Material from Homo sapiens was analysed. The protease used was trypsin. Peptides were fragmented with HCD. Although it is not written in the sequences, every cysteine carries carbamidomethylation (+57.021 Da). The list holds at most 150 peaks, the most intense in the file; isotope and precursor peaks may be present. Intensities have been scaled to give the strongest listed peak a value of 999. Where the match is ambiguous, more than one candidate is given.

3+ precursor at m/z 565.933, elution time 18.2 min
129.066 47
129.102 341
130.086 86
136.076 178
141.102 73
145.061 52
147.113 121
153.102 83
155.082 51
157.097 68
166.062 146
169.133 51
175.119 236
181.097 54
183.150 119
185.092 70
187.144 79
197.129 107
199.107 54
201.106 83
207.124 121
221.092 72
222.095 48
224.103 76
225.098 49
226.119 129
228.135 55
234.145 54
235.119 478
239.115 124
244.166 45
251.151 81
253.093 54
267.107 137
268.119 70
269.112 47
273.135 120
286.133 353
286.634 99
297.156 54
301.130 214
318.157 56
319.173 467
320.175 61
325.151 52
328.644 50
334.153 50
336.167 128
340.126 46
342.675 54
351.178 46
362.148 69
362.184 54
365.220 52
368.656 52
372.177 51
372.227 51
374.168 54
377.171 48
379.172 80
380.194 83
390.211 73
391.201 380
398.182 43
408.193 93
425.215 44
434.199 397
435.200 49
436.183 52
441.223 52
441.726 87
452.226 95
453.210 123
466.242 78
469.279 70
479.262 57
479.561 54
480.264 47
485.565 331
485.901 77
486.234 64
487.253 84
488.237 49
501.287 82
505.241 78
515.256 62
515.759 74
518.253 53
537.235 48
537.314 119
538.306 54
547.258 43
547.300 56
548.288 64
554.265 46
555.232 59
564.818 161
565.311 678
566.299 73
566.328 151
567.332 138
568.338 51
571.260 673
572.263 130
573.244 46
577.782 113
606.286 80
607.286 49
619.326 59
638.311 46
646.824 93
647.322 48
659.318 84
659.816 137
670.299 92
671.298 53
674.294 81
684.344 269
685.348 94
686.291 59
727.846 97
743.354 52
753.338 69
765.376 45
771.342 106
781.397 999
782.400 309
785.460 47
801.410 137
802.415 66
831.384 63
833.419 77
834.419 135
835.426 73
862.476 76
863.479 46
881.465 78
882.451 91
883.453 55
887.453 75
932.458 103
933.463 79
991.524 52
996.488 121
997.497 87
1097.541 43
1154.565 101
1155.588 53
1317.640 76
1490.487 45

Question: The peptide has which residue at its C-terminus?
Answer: It is arginine (R).

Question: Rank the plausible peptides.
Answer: {"[Carbamyl]-TPHYGSQTPLHDGSR": "99%"}

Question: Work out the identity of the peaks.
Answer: 136.076: imm Y; 145.061: b1; 175.119: y1; 224.103: b2-H2O; 286.133: y5++; 286.634: y5++ isotope; 319.173: y3; 320.175: y3 isotope; 342.675: y6++; 351.178: a3; 374.168: int. GSQT; 379.172: b3; 391.201: y7++; 398.182: int. PHY; 434.199: y4; 435.200: y4 isotope; 436.183: int. YGSQ; 441.726: y8++; 485.565: y13+++; 485.901: y13+++ isotope; 486.234: y13+++ 2nd isotope; 554.265: b10-H2O++; 571.260: y5; 572.263: y5 isotope; 577.782: y11++; 607.286: int. PLHDGS; 659.318: y12++; 670.299: int. PHYGSQ; 671.298: int. PHYGSQ isotope; 684.344: y6; 685.348: y6 isotope; 686.291: b6; 727.846: y13++; 781.397: y7; 782.400: y7 isotope; 882.451: y8; 883.453: y8 isotope; 1097.541: y10; 1154.565: y11